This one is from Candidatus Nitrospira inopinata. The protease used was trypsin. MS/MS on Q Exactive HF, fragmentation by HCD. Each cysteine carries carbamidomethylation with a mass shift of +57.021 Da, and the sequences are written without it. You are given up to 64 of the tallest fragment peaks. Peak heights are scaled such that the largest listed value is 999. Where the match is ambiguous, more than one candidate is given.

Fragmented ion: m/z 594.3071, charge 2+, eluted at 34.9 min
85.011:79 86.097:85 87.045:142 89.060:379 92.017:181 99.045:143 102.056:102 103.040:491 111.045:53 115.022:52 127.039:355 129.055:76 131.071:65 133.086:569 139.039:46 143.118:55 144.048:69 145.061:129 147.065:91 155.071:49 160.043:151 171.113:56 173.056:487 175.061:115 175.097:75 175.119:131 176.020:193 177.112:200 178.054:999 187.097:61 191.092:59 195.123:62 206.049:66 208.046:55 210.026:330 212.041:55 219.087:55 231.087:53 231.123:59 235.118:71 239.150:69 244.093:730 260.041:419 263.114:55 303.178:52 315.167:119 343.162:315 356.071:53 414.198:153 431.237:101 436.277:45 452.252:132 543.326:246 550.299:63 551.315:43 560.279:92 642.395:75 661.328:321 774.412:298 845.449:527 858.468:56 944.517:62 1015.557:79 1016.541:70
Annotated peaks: {"y1": 175.119, "y3": 303.178, "y4": 431.237, "y5": 560.279, "y6": 661.328, "y7": 774.412, "y8": 845.449, "y9": 944.517, "y10": 1015.557, "b1": 173.056, "b2": 244.093, "b3": 343.162, "b4": 414.198, "a1": 145.061, "a3": 315.167, "imm L/I": 86.097, "imm E": 102.056}
Suggested sequence: [+43.0058]-EAVALTEQGAR
Posterior probability: 90%
Close rivals: none
Mass error: +4.6 ppm
Matched intensity: 35%
Protein: Uncharacterized protein (NITINOP_2805, A0A0S4KTI9)
Location: 44-54
Residues whose order the peaks leave open: G9-A10